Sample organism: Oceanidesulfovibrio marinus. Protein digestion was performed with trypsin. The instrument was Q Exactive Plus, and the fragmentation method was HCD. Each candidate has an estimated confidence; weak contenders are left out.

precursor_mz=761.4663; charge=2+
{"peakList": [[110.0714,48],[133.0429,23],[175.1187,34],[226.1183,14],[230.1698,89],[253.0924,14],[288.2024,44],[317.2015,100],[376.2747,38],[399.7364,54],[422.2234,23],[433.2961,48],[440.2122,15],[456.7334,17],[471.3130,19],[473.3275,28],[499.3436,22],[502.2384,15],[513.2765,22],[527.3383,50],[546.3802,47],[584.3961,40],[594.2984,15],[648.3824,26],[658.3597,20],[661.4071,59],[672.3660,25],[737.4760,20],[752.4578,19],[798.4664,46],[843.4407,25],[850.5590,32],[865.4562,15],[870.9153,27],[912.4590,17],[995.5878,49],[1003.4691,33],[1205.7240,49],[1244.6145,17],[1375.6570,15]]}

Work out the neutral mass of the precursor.
1520.918 Da, which is the difference m/z − 1.00728 multiplied by 2.

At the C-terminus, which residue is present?
Arginine (R)

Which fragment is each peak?
175.1187 y1
288.2024 y2
672.3660 y6
995.5878 y9
1205.7240 y11
317.2015 b1
527.3383 b3
737.4760 b5
850.5590 b6
499.3436 a3
752.4578 precursor-H2O²⁺
230.1698 whole tag

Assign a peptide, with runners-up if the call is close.
[TMT6plex]-SPIPLIPTGELR
ID confidence: very high, 99%

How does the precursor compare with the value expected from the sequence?
We calculate m/z 761.4637, so the error is +3.4 ppm.